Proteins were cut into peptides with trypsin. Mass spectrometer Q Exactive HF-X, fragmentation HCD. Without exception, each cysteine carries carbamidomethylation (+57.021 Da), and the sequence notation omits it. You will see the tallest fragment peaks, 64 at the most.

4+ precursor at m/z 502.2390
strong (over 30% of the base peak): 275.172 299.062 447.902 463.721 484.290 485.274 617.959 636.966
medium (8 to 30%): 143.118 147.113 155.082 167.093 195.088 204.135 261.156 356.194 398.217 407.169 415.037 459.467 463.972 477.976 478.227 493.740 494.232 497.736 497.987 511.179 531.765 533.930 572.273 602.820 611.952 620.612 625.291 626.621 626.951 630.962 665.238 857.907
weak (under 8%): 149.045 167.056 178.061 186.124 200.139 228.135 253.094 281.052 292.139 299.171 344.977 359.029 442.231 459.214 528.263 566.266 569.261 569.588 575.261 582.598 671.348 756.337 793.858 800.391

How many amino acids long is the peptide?
Number of residues: 19.

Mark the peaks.
147.113 (y1), 204.135 (y2), 261.156 (y3), 398.217 (y4), 531.765 (y11(2+)), 602.820 (y12(2+)), 671.348 (y13(2+)), 447.902 (y13(3+)), 800.391 (y15(2+)), 533.930 (y15(3+)), 857.907 (y16(2+)), 572.273 (y16(3+)), 617.959 (y17(3+)), 463.721 (y17(4+)), 636.966 (y18(3+)), 477.976 (y18(4+)), 155.082 (b2), 292.139 (b3), 407.169 (b4), 582.598 (b16(3+)), 620.612 (b18(3+)), 186.124 (y2-18), 497.736 (precursor-18(4+)), 497.987 (precursor-17(4+)), 511.179 (HDEE internal), 463.972 (y17(4+) isotope), 478.227 (y18(4+) isotope)

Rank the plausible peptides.
1. PGHDEEHK[Methyl]GGAGRHEHGGK	strong